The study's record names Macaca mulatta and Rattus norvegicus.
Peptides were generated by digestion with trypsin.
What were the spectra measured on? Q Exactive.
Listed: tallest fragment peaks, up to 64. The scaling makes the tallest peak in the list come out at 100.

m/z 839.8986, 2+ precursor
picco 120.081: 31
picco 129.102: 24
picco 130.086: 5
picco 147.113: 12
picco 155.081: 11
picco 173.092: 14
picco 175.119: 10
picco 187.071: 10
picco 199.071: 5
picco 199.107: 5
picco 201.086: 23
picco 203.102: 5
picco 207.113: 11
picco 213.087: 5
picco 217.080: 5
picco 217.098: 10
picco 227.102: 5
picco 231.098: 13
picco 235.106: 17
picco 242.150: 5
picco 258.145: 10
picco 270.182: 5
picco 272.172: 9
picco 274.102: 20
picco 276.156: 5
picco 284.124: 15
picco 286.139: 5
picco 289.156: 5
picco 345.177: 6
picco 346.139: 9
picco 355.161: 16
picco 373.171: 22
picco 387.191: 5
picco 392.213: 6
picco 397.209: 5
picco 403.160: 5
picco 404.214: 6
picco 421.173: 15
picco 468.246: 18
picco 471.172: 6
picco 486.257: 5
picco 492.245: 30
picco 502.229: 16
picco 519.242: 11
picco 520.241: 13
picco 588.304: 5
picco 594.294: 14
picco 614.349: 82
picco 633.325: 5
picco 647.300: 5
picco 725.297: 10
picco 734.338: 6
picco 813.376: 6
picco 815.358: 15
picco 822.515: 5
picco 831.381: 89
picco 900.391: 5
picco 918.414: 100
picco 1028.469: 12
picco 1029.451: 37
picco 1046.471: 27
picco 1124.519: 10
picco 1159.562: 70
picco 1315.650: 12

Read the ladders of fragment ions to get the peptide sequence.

Given a precursor m/z of 839.8986 and a charge of 2+, the neutral mass equals 1677.783 Da.

Start at 19.018 (water plus a proton) and follow the y series from the C-terminus:
y1 147.113: +128.095 = K
y2 276.156: +129.043 = E
y3 404.214: +128.058 = Q
y4 519.242: +115.028 = D
y5 647.300: +128.058 = Q
y6 734.338: +87.038 = S
y7 831.381: +97.043 = P
y8 918.414: +87.033 = S
y9 1046.471: +128.057 = Q
y10 1159.562: +113.091 = L/I
y(n) 1315.650: +156.088 = a gap (could be R, or G + V, in either order)
From the last y ion up to MH+: 363.14 = an unread stretch

Starting from a proton (1.007), the b series reads from the N-terminus:
b2 235.106: +234.099 = a gap (could be A + Y, or F + S, or H + P, in either order)
b(n) 421.173: +186.067 = a gap (could be W, or A + D, or E + G, in either order)
b(n) 520.241: +99.068 = V
b(n) 633.325: +113.084 = L/I

b 235.106 plus y 1315.650 differs from the neutral mass plus two protons by 129.04 = E
b 421.173 plus y 1315.650 differs from the neutral mass plus two protons by 57.03 = G

Together the steps give {234.099}EGVLQSPSQDQEK, with each open stretch written as its mass. Leu and Ile weigh the same, so both are written L.

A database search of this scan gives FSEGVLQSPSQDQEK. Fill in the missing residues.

FS accounts for the 234.099 gap (calc. 234.100).
Whole peptide: calculated 1677.785 Da, measured 1677.783.

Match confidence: 99%
Fragment ions:
ion	m/z
imm. F	120.081
y1-H2O	129.102
y1-NH3	130.086
y1	147.113
int. EG	187.071
int. SE-H2O	199.071
a2	207.113
int. SE	217.080
b2-H2O	217.098
b2	235.106
int. LQ	242.150
y2-H2O	258.145
int. GVL	270.182
int. SEG	274.102
y2	276.156
int. EGV	286.139
b3-H2O	346.139
int. SEGV	373.171
y3-NH3	387.191
b4-H2O	403.160
y3	404.214
b4	421.173
a5	492.245
b5-H2O	502.229
y4	519.242
b5	520.241
b6	633.325
y5	647.300
y6	734.338
y7-H2O	813.376
y7	831.381
y8	918.414
y9-H2O	1028.469
y9-NH3	1029.451
y9	1046.471
y10	1159.562
y12	1315.650